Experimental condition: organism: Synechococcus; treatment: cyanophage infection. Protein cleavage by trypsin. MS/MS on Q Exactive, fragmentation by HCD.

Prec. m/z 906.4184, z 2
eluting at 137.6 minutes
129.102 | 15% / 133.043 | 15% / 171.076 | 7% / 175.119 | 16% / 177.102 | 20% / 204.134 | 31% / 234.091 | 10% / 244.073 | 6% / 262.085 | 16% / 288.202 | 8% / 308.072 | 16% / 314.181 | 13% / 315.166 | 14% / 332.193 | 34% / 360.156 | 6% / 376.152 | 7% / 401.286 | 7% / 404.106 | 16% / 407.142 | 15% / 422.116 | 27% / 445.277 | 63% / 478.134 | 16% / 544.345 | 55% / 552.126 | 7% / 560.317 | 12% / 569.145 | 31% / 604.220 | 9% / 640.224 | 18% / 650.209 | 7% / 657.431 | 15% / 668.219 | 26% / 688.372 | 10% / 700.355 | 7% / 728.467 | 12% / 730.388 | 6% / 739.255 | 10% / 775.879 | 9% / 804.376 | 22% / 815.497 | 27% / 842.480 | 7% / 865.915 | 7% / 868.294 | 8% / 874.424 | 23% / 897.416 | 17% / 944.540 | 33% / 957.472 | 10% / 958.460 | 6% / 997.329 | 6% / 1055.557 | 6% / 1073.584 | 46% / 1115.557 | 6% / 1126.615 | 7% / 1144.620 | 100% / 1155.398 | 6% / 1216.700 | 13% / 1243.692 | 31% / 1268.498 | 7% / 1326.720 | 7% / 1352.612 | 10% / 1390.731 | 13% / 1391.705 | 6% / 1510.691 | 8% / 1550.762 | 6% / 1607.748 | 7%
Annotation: 204.134 is y2 +GK, 332.193 is y3 +Q, 445.277 is y4 +L, 544.345 is y5 +V, 657.431 is y6 +I, 728.467 is y7 +A, 815.497 is y8 +S, 944.540 is y9 +E, 1073.584 is y10 +E, 1144.620 is y11 +A, 1243.692 is y12 +V, 1390.731 is y13 +M[Oxidation], 1550.762 is y14 +C[Carbamidomethyl], 775.879 is y14^2+, 262.085 is b2 +C[Carbamidomethyl]T, 422.116 is b3 +C[Carbamidomethyl], 668.219 is b5 +M[Oxidation]V, 739.255 is b6 +A, 868.294 is b7 +E, 1268.498 is b11, 129.102 is y1-H2O, 314.181 is y3-H2O, 315.166 is y3-NH3, 1126.615 is y11-H2O, 1326.720 is y13-CH4SO, 244.073 is b2-H2O, 404.106 is b3-H2O, 604.220 is b5-CH4SO, 650.209 is b5-H2O, 133.043 is a1, 234.091 is a2, 640.224 is a5, 874.424 is p-CH4SO^2+, 897.416 is p-H2O^2+, 308.072 is internal-C[Carbamidomethyl]M[Oxidation], 407.142 is internal-C[Carbamidomethyl]M[Oxidation]V
Plausible peptides:
1. C[Carbamidomethyl]TC[Carbamidomethyl]M[Oxidation]VAEESAIVLQGK (very high, 99%)
PTMs: carbamidomethylation on C1, carbamidomethylation on C3 and oxidation on M4 | Calculated monoisotopic mass: 1810.8263 Da | Mass error: -2.3 ppm | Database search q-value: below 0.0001 | Neutral mass: 1810.822 Da